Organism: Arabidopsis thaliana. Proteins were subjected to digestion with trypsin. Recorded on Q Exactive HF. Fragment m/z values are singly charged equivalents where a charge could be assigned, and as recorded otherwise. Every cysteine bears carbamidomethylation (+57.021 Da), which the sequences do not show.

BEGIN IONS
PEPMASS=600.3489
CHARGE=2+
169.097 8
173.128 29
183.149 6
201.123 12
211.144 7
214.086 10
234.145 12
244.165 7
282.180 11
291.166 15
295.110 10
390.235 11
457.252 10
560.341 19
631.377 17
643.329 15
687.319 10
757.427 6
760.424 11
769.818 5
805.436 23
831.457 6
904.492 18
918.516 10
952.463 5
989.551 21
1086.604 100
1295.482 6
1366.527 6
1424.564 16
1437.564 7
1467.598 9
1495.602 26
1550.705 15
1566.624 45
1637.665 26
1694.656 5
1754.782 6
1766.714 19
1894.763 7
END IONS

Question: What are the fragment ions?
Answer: 234.145: y_2+ +SK, 805.436: y_7+, 918.516: y_8+ +I, 989.551: y_9+ +A, 1086.604: y_10+ +P, 211.144: b_2+ +IP, 282.180: b_3+ +A, 183.149: a_2+

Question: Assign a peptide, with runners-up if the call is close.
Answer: IPAITEILDSK, probability 0.99

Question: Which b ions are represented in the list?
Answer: b2 and b3.

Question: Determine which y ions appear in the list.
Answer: y2, y7, y8, y9 and y10.